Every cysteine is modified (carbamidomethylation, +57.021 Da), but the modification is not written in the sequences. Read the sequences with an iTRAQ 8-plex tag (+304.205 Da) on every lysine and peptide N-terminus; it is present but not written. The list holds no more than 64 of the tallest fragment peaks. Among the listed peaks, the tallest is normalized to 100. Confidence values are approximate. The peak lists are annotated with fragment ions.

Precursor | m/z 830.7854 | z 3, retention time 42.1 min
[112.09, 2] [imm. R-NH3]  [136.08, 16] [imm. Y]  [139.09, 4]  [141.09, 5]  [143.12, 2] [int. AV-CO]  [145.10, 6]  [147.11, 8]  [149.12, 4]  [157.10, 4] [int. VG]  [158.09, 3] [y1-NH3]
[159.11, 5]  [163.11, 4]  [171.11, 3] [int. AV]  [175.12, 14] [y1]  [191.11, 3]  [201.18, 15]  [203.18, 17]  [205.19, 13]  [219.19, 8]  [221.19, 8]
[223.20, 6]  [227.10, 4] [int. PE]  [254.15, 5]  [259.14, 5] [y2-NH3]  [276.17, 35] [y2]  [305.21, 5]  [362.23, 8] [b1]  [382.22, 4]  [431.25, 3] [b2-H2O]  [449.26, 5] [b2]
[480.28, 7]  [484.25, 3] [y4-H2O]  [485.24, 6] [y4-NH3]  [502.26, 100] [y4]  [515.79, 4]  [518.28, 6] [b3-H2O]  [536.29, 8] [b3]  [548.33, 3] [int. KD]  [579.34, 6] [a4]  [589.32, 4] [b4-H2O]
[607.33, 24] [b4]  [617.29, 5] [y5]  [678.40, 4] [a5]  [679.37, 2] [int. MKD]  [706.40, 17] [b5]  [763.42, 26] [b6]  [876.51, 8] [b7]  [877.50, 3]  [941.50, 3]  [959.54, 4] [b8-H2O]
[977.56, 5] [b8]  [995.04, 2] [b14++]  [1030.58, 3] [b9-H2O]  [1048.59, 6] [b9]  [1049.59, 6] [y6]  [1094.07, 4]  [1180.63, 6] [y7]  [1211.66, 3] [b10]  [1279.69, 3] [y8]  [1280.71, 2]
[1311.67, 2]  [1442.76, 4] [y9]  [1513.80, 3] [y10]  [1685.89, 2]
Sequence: GSSAVGLTAYVMKDPETR 99%
Modifications: only the fixed ones; Chemical formula: C94[13C]14H180N28[15N]2O34S; Calculated monoisotopic mass: 2489.3409 Da; Mass error: -2.6 ppm; Matched intensity: 72%; Cleavages seen: 16 of 17; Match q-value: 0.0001; Protein: DNA replication licensing factor MCM4 (MCM4, A0A452F3J6); Taxon: Capra hircus; Neutral mass: 2489.334 Da; Order taken from the database: P15-E16

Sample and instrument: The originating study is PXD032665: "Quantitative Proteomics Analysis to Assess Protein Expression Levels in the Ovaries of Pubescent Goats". The biological material was derived from Capra hircus. The sample: strain: Anhui white goat; material: ovary; itraq mix: prepubertal and pubertal ovaries. Proteins were digested with trypsin. Instrument | Q Exactive HF.